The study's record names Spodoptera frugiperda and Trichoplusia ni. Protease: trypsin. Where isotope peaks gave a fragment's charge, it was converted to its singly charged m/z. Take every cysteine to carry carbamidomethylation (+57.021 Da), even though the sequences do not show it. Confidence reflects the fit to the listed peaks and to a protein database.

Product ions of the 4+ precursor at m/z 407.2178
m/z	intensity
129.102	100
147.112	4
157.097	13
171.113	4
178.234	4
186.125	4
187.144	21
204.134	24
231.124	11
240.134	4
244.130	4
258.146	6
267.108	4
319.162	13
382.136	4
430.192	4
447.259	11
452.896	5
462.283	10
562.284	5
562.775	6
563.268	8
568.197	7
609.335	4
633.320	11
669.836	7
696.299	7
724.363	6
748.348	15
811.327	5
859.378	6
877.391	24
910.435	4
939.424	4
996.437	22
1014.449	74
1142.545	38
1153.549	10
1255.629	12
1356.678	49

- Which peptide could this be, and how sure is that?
  - IGVTIKHEDADKDGK (prob. 0.99)

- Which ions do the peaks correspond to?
  147.112: y1, 204.134: y2, 319.162: y3, 447.259: y4, 562.284: y5, 633.320: y6, 748.348: y7, 877.391: y8, 1014.449: y9, 1142.545: y10, 1255.629: y11, 1356.678: y12, 452.896: y12^3, 171.113: b2, 129.102: y1-H2O, 186.125: y2-H2O, 859.378: y8-H2O, 430.192: y8-H2O^2, 996.437: y9-H2O, 562.775: y10-H2O^2, 563.268: y10-NH3^2, 669.836: y12-H2O^2, 157.097: internal-GV, 240.134: internal-GVT-H2O, 244.130: internal-DK, 258.146: internal-GVT, 267.108: internal-HE, 382.136: internal-HED

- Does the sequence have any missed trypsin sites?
  The chain stayed uncut after K6 and K12, which makes 2.

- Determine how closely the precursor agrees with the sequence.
  The deviation from the calculated m/z of 407.2178 is 0.0 ppm.

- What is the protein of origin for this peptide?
  Translation elongation factor 2 (LOC118265757, A0A9R0CZA2, Spodoptera frugiperda), residues 305 to 319; it is shared, with other genes numbering 3.